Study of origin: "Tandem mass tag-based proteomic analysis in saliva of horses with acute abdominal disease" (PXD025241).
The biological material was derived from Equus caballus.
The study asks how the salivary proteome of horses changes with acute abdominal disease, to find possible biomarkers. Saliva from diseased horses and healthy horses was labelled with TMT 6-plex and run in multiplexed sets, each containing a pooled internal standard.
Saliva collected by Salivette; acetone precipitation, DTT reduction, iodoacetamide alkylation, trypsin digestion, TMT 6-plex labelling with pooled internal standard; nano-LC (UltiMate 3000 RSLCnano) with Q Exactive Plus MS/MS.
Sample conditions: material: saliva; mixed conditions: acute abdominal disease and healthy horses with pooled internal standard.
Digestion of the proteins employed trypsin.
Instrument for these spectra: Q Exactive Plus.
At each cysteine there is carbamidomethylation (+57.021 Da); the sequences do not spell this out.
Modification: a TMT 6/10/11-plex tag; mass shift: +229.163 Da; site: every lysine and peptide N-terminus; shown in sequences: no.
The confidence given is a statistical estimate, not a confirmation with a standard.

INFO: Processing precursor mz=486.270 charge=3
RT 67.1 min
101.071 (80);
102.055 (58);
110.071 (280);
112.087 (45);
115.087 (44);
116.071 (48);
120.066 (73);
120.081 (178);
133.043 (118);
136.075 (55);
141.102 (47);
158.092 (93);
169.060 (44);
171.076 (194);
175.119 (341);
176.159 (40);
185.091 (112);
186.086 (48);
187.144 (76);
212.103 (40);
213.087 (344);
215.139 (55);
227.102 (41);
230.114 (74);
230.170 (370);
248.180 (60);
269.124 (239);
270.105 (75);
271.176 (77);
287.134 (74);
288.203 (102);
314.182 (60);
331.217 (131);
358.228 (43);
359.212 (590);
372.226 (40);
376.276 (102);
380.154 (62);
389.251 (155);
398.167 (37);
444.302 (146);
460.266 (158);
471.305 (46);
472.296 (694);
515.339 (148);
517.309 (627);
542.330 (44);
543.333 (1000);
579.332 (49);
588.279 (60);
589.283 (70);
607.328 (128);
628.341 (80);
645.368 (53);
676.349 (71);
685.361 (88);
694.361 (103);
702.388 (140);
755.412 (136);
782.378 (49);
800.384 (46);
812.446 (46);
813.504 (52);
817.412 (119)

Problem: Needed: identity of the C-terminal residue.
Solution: That is arginine (R).

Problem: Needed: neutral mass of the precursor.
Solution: The expression (m/z − 1.00728) × 3 evaluates to 1455.788 Da.

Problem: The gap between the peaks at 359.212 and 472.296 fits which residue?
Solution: The difference is 113.084, which corresponds to leucine or isoleucine (L/I), residue mass 113.084.

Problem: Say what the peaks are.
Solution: y1 +R 175.119 | y2 +L 288.203 | y3 +T 389.251 | y5 +GA 517.309 | y6 +Q 645.368 | y7 +G 702.388 | y8 +D 817.412 | b1 +E 359.212 | b2 +L 472.296 | b3 +A 543.333 | b5 +PD 755.412 | y1-NH3 158.092 | y2-NH3 271.176 | y3-NH3 372.226 | y6-NH3 628.341 | y6-H2O++ 314.182 | y7-NH3 685.361 | y8-NH3 800.384 | a1 331.217 | a2 444.302 | a3 515.339 | int PD-CO 185.091 | int GQ 186.086 | int TL-CO 187.144 | int GAT-H2O 212.103 | int PD 213.087 | int TL 215.139 | int GAT 230.114 | int PDGQ 398.167 | immonium Q 101.071 | immonium E 102.055 | immonium R-NH3 112.087 | cleaved tag 230.170

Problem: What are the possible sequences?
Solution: ELAPDGQGATLR
How sure: high, 99%
Alternative assignments: none

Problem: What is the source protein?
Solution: BPI fold containing family A member 2 (BPIFA2, F7DU87), residues 115 to 126; the same sequence is also encoded elsewhere (other genes: 1).

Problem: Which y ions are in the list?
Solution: y1, y2, y3, y5, y6, y7 and y8.

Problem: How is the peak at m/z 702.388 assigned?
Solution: The peak at m/z 702.388 is the ion y7, which here means the last 7 residues (GQGATLR), charge 1+.